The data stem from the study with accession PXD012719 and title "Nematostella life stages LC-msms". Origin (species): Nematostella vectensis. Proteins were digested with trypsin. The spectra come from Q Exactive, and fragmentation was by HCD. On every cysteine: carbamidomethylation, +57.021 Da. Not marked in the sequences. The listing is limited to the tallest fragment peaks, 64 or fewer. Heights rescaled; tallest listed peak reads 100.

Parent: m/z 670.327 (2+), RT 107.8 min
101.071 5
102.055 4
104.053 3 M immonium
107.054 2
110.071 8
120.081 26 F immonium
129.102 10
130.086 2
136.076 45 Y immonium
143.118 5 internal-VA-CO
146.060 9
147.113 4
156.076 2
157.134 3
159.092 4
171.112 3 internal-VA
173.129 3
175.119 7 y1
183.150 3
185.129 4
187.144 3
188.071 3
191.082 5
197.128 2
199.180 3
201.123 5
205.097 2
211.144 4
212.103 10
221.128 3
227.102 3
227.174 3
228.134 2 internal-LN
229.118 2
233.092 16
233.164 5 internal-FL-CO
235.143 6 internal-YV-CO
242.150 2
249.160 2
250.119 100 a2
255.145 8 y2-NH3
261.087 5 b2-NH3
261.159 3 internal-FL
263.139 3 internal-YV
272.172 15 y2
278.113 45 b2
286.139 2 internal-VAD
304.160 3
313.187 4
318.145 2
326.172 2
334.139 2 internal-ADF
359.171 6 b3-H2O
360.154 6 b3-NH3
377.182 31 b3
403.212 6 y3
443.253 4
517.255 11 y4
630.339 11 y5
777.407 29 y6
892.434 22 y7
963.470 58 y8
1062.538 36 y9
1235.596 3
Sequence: NYVADFLNMPR - 99%
Elemental formula: C60H90N16O17S; Theoretical neutral mass: 1338.6391 Da; Cleavages seen: 9 of 10; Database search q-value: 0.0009; Source protein: NADH dehydrogenase [ubiquinone] flavoprotein 2, mitochondrial (NEMVEDRAFT_v1g90754, A7RRK0); Protein positions: 76-86; Taxon: Nematostella vectensis; Termini: one end was not made by the enzyme; Order not shown by the fragments: N1-Y2